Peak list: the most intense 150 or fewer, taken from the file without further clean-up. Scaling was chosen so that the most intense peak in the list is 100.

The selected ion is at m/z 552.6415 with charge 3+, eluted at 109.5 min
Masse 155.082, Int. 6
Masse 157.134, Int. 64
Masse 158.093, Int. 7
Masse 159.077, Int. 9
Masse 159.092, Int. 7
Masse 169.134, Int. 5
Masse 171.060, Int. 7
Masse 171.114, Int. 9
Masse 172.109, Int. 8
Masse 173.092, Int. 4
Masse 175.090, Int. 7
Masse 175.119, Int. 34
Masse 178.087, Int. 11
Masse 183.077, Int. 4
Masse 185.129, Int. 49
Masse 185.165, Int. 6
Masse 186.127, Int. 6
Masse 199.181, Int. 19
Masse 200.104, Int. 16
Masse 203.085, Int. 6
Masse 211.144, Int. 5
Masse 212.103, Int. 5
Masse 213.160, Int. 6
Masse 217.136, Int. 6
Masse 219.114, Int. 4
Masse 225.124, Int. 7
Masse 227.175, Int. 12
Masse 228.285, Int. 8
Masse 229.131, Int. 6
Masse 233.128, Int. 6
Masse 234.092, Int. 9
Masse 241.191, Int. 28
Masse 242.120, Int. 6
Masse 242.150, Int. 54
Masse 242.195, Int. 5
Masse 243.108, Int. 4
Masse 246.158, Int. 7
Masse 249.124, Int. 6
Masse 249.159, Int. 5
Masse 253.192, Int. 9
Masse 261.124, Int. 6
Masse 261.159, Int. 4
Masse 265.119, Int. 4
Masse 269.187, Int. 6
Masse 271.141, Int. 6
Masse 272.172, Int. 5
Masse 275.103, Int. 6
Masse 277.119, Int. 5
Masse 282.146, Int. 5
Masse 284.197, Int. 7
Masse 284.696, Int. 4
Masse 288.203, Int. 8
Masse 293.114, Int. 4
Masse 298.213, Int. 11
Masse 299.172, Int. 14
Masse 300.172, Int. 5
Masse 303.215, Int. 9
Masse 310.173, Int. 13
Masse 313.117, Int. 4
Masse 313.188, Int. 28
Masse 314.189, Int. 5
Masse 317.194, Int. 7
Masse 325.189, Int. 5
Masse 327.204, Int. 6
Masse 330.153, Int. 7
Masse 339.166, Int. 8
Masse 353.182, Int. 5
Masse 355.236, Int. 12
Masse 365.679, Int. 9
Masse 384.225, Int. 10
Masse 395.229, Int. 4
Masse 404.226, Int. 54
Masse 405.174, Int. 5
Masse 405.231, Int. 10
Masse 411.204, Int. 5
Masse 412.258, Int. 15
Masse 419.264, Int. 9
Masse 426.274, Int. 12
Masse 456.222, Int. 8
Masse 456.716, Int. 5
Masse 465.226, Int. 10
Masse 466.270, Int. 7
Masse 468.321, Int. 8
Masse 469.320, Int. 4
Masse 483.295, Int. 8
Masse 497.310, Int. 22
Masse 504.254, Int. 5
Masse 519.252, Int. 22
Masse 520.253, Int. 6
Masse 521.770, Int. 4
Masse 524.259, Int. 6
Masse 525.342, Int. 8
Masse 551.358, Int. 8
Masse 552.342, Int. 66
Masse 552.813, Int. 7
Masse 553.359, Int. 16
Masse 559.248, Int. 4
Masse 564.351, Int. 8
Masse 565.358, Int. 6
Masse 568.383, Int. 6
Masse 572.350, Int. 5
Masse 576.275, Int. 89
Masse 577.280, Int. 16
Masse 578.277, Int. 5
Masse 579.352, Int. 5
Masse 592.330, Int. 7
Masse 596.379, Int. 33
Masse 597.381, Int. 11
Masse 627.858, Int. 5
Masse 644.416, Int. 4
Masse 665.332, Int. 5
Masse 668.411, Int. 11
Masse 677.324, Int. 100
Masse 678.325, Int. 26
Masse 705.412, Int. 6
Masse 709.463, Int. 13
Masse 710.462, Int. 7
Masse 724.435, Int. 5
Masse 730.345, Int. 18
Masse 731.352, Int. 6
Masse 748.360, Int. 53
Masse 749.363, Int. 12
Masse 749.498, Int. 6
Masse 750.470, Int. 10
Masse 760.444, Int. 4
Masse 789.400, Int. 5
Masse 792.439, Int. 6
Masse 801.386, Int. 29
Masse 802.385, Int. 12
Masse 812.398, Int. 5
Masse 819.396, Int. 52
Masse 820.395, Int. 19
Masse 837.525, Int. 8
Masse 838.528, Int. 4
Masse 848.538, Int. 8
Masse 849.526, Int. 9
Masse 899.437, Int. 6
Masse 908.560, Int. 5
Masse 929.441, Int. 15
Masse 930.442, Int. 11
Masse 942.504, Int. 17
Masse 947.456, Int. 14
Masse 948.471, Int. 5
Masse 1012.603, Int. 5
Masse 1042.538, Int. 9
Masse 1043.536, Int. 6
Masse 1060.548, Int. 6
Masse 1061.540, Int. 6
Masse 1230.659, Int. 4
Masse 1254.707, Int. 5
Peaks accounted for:
| m/z | ion |
|---|---|
| 175.119 | y1 +R |
| 246.158 | y2 +A |
| 317.194 | y3 +A |
| 404.226 | y4 +S |
| 519.252 | y5 +D |
| 576.275 | y6 +G |
| 677.324 | y7 +T |
| 339.166 | y7 2+ |
| 748.360 | y8 +A |
| 819.396 | y9 +A |
| 947.456 | y10 +Q |
| 1060.548 | y11 +L |
| 185.129 | b2 +AL |
| 298.213 | b3 +L |
| 426.274 | b4 +Q |
| 497.310 | b5 +A |
| 596.379 | b6 +V |
| 709.463 | b7 +L |
| 837.525 | b8 +Q |
| 908.560 | b9 +A |
| 158.093 | y1-NH3 |
| 229.131 | y2-NH3 |
| 559.248 | y6-NH3 |
| 730.345 | y8-H2O |
| 365.679 | y8-H2O 2+ |
| 801.386 | y9-H2O |
| 929.441 | y10-H2O |
| 465.226 | y10-H2O 2+ |
| 1042.538 | y11-H2O |
| 521.770 | y11-H2O 2+ |
| 579.352 | b6-NH3 |
| 157.134 | a2 |
| 568.383 | a6 |
| 155.082 | int. AT-H2O |
| 159.077 | int. TG |
| 171.114 | int. AV |
| 172.109 | int. QA-CO |
| 173.092 | int. AT |
| 185.165 | int. VL-CO |
| 199.181 | int. LL-CO |
| 200.104 | int. QA |
| 213.160 | int. VL |
| 227.175 | int. LL |
| 242.150 | int. LQ |
| 271.141 | int. QAA |
| 284.197 | int. AVL |
| 299.172 | int. QAV |
| 313.188 | int. LQA |
| 355.236 | int. LLQ |
| 384.225 | int. LQAA |
| 412.258 | int. LQAV |
| 314.189 | int. LQA isotope |
| 405.231 | y4 isotope |
| 520.253 | y5 isotope |
| 577.280 | y6 isotope |
| 597.381 | b6 isotope |
| 678.325 | y7 isotope |
| 710.462 | b7 isotope |
| 731.352 | y8-H2O isotope |
| 749.363 | y8 isotope |
| 802.385 | y9-H2O isotope |
| 820.395 | y9 isotope |
| 838.528 | b8 isotope |
| 930.442 | y10-H2O isotope |
| 1043.536 | y11-H2O isotope |
Rank 1: ALLQAVLQAATGDSAAR
Est. probability: 99%
Mods: none | Explained intensity: 65% | Bonds covered: 15 of 16 | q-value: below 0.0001 | Neutral mass: 1654.903 Da | Residues whose order the peaks leave open: A1-L2

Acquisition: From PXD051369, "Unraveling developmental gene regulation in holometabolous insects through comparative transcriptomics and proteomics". Species sampled: Bombyx mori. Conditions of this sample: material: whole animal; time: pupa, day 3 post-pupation; stage: pupa. Enzymatic digestion was performed using trypsin. The mass spectrometer used was Orbitrap Exploris 480, with HCD as the fragmentation method.